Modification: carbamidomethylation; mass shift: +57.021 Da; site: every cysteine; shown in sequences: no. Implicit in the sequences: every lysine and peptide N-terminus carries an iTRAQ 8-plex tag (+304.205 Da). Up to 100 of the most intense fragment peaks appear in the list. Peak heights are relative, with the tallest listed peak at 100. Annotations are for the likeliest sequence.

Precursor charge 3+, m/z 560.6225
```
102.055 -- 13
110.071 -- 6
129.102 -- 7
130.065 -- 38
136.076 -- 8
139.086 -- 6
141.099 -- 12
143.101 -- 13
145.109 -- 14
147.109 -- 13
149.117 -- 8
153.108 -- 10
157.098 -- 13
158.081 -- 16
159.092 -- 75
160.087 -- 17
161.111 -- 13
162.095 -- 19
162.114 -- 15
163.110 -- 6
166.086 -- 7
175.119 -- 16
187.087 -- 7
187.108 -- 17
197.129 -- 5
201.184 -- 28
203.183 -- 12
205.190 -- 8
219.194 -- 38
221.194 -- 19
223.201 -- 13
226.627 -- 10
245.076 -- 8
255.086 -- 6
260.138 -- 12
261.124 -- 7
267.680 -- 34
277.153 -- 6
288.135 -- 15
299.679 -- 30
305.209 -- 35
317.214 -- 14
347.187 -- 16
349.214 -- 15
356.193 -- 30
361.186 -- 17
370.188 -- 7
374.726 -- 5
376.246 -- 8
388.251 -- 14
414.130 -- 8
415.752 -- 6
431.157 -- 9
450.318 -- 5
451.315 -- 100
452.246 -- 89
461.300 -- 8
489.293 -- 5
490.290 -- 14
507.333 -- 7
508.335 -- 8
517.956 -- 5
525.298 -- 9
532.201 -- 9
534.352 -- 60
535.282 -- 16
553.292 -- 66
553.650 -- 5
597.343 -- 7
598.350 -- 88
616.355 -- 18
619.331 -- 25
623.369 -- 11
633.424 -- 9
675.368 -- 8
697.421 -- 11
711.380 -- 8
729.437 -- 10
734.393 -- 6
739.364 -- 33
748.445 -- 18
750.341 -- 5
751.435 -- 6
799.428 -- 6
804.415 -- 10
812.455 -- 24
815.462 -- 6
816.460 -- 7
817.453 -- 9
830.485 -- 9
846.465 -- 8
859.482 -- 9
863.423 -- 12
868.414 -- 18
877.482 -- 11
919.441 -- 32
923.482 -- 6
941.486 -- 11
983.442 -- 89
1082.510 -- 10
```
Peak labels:
102.055  Imm-E
159.092  Imm-W
267.680  y2-CH4SO^2
299.679  y2^2
305.209  cleaved tag
317.214  y3-CH4SO^2
349.214  y3^2
431.157  internal WED
451.315  y1
452.246  b1
489.293  b2-CH4SO
525.298  a2
532.201  internal TWED
534.352  y2-CH4SO
535.282  b2-H2O
553.292  b2
598.350  y2
633.424  y3-CH4SO
697.421  y3
711.380  a3
739.364  b3
748.445  y4-CH4SO
804.415  b4-CH4SO
812.455  y4
868.414  b4
919.441  b5-CH4SO
923.482  y5-H2O
941.486  y5
983.442  b5
1082.510  b6
Top hit: M[Oxidation]TWEDVM[Oxidation]K (very high)
Modifications: oxidation on M1 and oxidation on M7; Calculated mass: 1678.8520 Da; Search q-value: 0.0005; Measured neutral mass: 1678.846 Da

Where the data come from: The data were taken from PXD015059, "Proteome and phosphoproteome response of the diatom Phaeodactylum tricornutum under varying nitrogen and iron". The sample analysed here came from Phaeodactylum tricornutum. Experimental condition: material: cells. The protease here was trypsin. Analysis was carried out on LTQ Orbitrap Velos.